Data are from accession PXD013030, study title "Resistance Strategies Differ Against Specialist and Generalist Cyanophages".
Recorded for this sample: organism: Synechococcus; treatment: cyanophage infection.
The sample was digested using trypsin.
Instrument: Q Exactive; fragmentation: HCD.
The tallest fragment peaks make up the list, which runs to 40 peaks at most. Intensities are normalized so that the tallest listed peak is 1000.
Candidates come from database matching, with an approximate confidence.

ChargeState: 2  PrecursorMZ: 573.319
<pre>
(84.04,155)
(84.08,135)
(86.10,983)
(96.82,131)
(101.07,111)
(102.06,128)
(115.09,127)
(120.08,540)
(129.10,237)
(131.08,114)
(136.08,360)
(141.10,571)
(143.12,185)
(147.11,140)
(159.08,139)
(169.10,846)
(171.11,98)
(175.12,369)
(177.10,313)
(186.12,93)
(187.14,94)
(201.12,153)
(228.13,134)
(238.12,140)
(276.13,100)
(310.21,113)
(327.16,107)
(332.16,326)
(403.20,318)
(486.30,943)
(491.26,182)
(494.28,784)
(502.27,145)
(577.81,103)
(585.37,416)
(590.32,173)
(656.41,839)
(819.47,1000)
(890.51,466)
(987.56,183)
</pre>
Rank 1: GTPAYAVPTLR
ID confidence: 0.99
Calculated monoisotopic mass: 1144.6241 Da
Share of listed intensity explained: 76%
Cleavages seen: 7 of 10
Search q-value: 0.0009
Cleavage: one end was not made by the enzyme
Order not fixed by the main ion series: G1-T2, P8-L10
Peak labels:
<pre>
(84.04,155) ?
(84.08,135) ?
(86.10,983) imm. L/I
(96.82,131) ?
(101.07,111) ?
(102.06,128) ?
(115.09,127) ?
(120.08,540) ?
(129.10,237) ?
(131.08,114) a2+
(136.08,360) imm. Y
(141.10,571) int PA-CO
(143.12,185) int AV-CO
(147.11,140) ?
(159.08,139) b2+
(169.10,846) int PA
(171.11,98) int AV
(175.12,369) y1+
(177.10,313) ?
(186.12,93) ?
(187.14,94) ?
(201.12,153) ?
(228.13,134) a3+
(238.12,140) b3-H2O+
(276.13,100) ?
(310.21,113) ?
(327.16,107) b4+
(332.16,326) int PAY
(403.20,318) int PAYA
(486.30,943) y4+
(491.26,182) ?
(494.28,784) y9++
(502.27,145) int PAYAV
(577.81,103) ?
(585.37,416) y5+
(590.32,173) ?
(656.41,839) y6+
(819.47,1000) y7+
(890.51,466) y8+
(987.56,183) y9+
</pre>